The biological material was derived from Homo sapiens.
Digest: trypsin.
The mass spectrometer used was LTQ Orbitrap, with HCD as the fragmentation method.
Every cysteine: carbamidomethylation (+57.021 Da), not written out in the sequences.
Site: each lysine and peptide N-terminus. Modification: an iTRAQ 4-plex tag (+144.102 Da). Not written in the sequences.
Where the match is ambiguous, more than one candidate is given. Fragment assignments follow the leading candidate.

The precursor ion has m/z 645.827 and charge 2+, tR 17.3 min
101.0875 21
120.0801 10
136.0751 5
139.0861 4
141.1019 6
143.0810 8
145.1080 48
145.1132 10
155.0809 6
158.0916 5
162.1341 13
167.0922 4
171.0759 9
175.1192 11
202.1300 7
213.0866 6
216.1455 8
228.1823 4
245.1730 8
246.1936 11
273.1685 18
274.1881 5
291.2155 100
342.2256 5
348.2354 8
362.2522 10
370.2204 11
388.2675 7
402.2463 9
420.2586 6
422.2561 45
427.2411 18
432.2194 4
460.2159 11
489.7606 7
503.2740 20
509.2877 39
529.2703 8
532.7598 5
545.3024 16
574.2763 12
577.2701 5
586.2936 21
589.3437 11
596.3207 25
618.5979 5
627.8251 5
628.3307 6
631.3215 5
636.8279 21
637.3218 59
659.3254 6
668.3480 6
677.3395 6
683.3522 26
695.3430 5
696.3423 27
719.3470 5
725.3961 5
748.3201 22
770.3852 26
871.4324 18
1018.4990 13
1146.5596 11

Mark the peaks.
291.2155 = y1 +K, 422.2561 = y2 +M, 509.2877 = y3 +S, 596.3207 = y4 +S, 683.3522 = y5 +S, 770.3852 = y6 +S, 871.4324 = y7 +T, 1018.4990 = y8 +F, 273.1685 = b1 +Q, 695.3430 = b5, 274.1881 = y1-NH3, 503.2740 = b3-H2O, 677.3395 = b5-H2O, 245.1730 = a1, 636.8279 = precursor-H2O^2, 637.3218 = precursor-NH3^2, 120.0801 = F immonium, 145.1080 = tag ion

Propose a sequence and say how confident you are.
  QFTSSSSMK (secure)

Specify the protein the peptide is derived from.
Keratin, type I cytoskeletal 14 (KRT14, P02533), residues 7 to 15; the same sequence is also encoded elsewhere (other genes: 1).